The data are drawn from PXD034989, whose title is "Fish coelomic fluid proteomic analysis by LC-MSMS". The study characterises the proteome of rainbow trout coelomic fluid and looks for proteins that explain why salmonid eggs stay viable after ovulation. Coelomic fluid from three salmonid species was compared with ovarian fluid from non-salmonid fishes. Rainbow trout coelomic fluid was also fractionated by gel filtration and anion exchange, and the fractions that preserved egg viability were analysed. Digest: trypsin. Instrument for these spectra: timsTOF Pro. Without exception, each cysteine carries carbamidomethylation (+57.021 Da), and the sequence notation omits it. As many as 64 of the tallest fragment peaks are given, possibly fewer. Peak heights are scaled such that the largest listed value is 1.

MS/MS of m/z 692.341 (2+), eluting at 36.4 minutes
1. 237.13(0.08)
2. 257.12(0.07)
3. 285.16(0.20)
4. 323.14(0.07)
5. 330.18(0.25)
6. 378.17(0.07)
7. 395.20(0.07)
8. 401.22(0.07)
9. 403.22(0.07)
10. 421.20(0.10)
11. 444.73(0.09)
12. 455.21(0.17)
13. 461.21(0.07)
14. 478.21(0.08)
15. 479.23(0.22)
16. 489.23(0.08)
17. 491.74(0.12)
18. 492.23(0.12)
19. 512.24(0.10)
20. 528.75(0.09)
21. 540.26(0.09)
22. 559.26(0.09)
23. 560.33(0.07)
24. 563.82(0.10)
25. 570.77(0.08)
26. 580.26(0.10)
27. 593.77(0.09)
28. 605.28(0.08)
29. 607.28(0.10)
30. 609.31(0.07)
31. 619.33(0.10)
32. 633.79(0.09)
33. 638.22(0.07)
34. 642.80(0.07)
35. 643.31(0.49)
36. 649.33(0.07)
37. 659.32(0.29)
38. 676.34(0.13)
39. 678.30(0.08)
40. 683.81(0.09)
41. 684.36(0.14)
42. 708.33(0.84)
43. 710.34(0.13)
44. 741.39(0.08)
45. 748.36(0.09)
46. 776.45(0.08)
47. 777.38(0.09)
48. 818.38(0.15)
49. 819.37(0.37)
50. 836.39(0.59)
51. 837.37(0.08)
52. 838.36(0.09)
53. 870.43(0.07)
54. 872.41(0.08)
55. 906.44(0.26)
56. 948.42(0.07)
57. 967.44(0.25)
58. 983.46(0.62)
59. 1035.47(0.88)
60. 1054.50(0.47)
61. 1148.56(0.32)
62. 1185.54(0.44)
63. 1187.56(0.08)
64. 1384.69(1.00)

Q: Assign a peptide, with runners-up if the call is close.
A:
  VVMAFQTQTACK: very high

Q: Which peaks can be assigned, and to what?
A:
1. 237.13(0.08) [?]
2. 257.12(0.07) [?]
3. 285.16(0.20) [?]
4. 323.14(0.07) [?]
5. 330.18(0.25) [b3]
6. 378.17(0.07) [y3]
7. 395.20(0.07) [?]
8. 401.22(0.07) [b4]
9. 403.22(0.07) [?]
10. 421.20(0.10) [?]
11. 444.73(0.09) [?]
12. 455.21(0.17) [?]
13. 461.21(0.07) [y4-H2O]
14. 478.21(0.08) [?]
15. 479.23(0.22) [y4]
16. 489.23(0.08) [?]
17. 491.74(0.12) [?]
18. 492.23(0.12) [y8 2+]
19. 512.24(0.10) [?]
20. 528.75(0.09) [?]
21. 540.26(0.09) [?]
22. 559.26(0.09) [?]
23. 560.33(0.07) [?]
24. 563.82(0.10) [?]
25. 570.77(0.08) [?]
26. 580.26(0.10) [?]
27. 593.77(0.09) [?]
28. 605.28(0.08) [?]
29. 607.28(0.10) [y5]
30. 609.31(0.07) [?]
31. 619.33(0.10) [?]
32. 633.79(0.09) [y11-H2O 2+]
33. 638.22(0.07) [?]
34. 642.80(0.07) [y11 2+]
35. 643.31(0.49) [?]
36. 649.33(0.07) [?]
37. 659.32(0.29) [b6-NH3]
38. 676.34(0.13) [b6]
39. 678.30(0.08) [?]
40. 683.81(0.09) [prec-NH3 2+]
41. 684.36(0.14) [?]
42. 708.33(0.84) [y6]
43. 710.34(0.13) [?]
44. 741.39(0.08) [?]
45. 748.36(0.09) [?]
46. 776.45(0.08) [?]
47. 777.38(0.09) [b7]
48. 818.38(0.15) [y7-H2O]
49. 819.37(0.37) [y7-NH3]
50. 836.39(0.59) [y7]
51. 837.37(0.08) [?]
52. 838.36(0.09) [?]
53. 870.43(0.07) [?]
54. 872.41(0.08) [?]
55. 906.44(0.26) [?]
56. 948.42(0.07) [?]
57. 967.44(0.25) [?]
58. 983.46(0.62) [y8]
59. 1035.47(0.88) [?]
60. 1054.50(0.47) [y9]
61. 1148.56(0.32) [?]
62. 1185.54(0.44) [y10]
63. 1187.56(0.08) [?]
64. 1384.69(1.00) [?]

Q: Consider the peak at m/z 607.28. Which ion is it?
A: At m/z 607.28: y5, corresponding to the last 5 residues (QTACK), charge 1+.

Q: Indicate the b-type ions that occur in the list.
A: b3, b4, b6 and b7.

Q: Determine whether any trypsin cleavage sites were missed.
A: No missed sites.